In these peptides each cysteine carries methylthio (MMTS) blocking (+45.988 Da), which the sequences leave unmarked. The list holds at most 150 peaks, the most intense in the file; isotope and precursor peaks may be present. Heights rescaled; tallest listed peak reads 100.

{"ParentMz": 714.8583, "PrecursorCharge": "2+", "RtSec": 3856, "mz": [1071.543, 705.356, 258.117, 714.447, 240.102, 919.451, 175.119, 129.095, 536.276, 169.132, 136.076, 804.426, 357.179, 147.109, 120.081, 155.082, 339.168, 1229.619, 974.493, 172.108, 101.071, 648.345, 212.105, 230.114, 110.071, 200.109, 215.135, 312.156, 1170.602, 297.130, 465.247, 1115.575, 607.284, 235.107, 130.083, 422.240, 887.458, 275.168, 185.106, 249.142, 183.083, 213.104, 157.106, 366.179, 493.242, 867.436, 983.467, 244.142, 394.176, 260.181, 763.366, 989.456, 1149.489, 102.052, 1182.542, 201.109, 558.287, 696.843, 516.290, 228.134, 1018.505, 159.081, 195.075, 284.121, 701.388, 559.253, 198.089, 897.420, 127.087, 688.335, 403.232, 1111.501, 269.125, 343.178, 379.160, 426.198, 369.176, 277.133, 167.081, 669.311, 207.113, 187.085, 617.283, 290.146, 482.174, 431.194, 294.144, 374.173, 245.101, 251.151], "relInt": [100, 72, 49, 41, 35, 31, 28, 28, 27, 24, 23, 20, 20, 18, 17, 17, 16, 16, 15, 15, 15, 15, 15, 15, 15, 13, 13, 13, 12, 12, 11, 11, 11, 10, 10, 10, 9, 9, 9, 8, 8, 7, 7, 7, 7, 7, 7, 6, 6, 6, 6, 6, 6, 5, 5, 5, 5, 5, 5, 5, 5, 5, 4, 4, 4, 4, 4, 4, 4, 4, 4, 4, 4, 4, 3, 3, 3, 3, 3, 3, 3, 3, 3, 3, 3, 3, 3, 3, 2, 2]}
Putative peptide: QAGGPVDVGPEFQK
Certainty: secure, 99%
PTMs: none
Formula: C63H97N17O21
Intensity explained: 30%
Cleavages seen: 7 of 13
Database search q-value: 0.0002
Neutral mass: 1427.702 Da
Order not shown by the fragments: Q1-A2, P5-V6, G9-E11, Q13-K14
Annotation: 101.071 a1, 120.081 imm(F), 172.108 a2, 212.105 internal GGP, 240.102 b3-NH3, 275.168 y2, 312.156 internal PVD, 369.176 internal GPVD, 374.173 internal PEF, 394.176 b5-NH3, 422.240 y3, 431.194 internal GPEF, 493.242 b6-NH3, 558.287 y10++, 607.284 b7-H2O, 688.335 y6-NH3, 705.356 y6, 763.366 b9-H2O, 804.426 y7, 919.451 y8, 1115.575 y10, 1229.619 y12

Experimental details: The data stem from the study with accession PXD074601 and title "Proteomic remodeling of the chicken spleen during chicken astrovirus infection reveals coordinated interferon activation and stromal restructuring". This sample is of Gallus gallus origin. Recorded for this sample: strain: specific-pathogen-free White Leghorn; material: spleen; time: 4 days post-infection. Proteolysis: trypsin. The experiment used Q Exactive as its mass spectrometer.